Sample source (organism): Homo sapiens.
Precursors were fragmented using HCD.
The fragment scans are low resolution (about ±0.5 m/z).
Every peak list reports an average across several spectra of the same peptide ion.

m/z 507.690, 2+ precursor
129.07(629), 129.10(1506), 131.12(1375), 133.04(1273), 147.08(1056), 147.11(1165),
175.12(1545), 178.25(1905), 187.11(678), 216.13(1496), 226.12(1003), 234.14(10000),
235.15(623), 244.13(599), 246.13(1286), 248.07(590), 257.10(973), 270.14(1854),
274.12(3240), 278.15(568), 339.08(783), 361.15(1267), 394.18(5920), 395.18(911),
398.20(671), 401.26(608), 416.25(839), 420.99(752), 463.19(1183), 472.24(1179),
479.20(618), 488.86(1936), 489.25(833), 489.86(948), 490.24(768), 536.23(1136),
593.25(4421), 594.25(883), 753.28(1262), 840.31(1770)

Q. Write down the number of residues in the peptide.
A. 10 residues.

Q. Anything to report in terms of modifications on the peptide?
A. Yes, the peptide has carbamidomethylation on C4 and carbamidomethylation on C7.

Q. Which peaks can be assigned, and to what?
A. 593.25 y_6 | 147.11 a_2 | 234.14 a_3 | 394.18 a_4 | 175.12 b_2 or y_1 | 536.23 y_5 or b_6 | 753.28 y_7 or b_8 | 840.31 y_8 or b_9 | 594.25 y_6 isotope

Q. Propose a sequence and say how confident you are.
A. SSSC(+57.02)GGC(+57.02)GSR
Confidence: high

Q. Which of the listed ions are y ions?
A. y6.